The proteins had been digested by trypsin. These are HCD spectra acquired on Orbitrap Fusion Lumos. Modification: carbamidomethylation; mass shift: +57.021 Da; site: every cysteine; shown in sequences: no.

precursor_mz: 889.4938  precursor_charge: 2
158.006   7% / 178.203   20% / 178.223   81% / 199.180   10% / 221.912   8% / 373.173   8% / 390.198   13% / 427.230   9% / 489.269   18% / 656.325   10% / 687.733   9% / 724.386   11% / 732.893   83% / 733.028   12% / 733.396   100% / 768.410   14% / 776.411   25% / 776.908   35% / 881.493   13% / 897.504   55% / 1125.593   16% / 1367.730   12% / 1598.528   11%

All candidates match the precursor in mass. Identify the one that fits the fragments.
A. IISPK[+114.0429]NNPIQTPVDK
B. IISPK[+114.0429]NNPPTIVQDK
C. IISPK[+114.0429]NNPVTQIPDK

Candidate B.

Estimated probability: 99%
Matched peaks: 199.18 a2 | 373.17 y3-NH3 | 390.20 y3 | 427.23 int SPK[+114.0429] | 489.27 y4 | 724.39 y12-NH3++ | 732.89 y12++ | 733.40 y12++ M+1 | 776.41 y13++ | 776.91 y13++ M+1 | 881.49 b7 | 897.50 y8 | 1125.59 y10 | 1367.73 y11